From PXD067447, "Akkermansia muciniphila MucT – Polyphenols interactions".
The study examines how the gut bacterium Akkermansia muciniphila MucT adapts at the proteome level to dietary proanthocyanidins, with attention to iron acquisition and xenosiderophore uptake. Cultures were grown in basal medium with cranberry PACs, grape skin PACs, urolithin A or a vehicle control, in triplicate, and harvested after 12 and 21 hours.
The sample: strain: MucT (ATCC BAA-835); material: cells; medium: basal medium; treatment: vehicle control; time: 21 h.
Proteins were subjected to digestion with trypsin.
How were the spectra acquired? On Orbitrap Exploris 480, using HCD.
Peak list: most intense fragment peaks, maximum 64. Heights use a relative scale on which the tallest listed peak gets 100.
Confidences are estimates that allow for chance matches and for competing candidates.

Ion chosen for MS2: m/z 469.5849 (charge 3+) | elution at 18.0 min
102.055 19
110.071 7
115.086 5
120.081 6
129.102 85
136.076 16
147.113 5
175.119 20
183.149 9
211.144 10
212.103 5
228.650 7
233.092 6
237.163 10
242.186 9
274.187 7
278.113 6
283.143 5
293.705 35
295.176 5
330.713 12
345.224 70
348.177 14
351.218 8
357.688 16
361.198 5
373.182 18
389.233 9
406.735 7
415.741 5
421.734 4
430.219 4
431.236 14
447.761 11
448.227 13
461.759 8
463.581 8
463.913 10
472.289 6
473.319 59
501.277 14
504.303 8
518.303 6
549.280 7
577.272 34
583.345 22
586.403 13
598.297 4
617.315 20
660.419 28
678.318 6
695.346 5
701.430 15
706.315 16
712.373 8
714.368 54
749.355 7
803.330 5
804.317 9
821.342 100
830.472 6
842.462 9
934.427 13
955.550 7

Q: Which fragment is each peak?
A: 102.06 [imm E], 120.08 [imm F], 175.12 [y(1)], 228.65 [y(4)-NH3^2], 237.16 [y(4)^2], 242.19 [int(LK)], 274.19 [y(2)], 293.71 [y(5)^2], 345.22 [y(3)], 351.22 [y(6)^2], 361.20 [b(3)], 406.74 [y(7)-H2O^2], 415.74 [y(7)^2], 430.22 [b(4)-H2O], 448.23 [b(4)], 463.58 [precursor-H2O^3], 463.91 [precursor-NH3^3], 473.32 [y(4)], 549.28 [a(5)], 577.27 [b(5)], 586.40 [y(5)], 617.32 [y(11)-NH3^2], 678.32 [a(6)], 701.43 [y(6)], 706.32 [b(6)], 803.33 [b(7)-H2O], 804.32 [b(7)-NH3], 821.34 [b(7)], 830.47 [y(7)], 934.43 [b(8)]

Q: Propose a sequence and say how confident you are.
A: RGFSEEDLKAVR
Assignment confidence: secure, 99%
Likely interfering peptide: RTDKPNPLLKPWQQR, charge 4, m/z 470.02; its peaks: 373.18 [b(3)], 431.24 [y(3)], 501.28 [b(4)], 712.37 [b(6)], 714.37 [y(5)], 842.46 [y(6)], 955.55 [y(7)]